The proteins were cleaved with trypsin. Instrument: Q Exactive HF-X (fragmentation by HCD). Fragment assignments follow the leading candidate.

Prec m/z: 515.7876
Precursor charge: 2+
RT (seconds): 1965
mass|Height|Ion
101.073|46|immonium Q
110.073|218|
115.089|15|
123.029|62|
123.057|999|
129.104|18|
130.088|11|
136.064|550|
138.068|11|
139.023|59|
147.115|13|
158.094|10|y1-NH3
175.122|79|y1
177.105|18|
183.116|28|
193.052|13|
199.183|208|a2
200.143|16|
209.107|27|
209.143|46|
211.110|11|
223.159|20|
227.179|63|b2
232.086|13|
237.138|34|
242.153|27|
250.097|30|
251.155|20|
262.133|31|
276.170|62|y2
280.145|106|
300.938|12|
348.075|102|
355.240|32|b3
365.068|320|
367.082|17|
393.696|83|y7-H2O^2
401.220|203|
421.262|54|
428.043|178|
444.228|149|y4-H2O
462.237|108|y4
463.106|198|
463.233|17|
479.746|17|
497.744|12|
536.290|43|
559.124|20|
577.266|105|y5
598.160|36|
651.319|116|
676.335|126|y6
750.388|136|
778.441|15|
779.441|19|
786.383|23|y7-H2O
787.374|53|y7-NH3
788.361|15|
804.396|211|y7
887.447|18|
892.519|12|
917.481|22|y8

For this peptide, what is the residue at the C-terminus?
R (arginine).

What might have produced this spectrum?
IIQVDGETR
Estimated probability: 99%

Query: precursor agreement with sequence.
Calculation gives m/z 515.7800, hence an error of +14.7 ppm.

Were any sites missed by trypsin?
No, none.

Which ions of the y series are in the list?
y1, y2, y4, y5, y6, y7 and y8.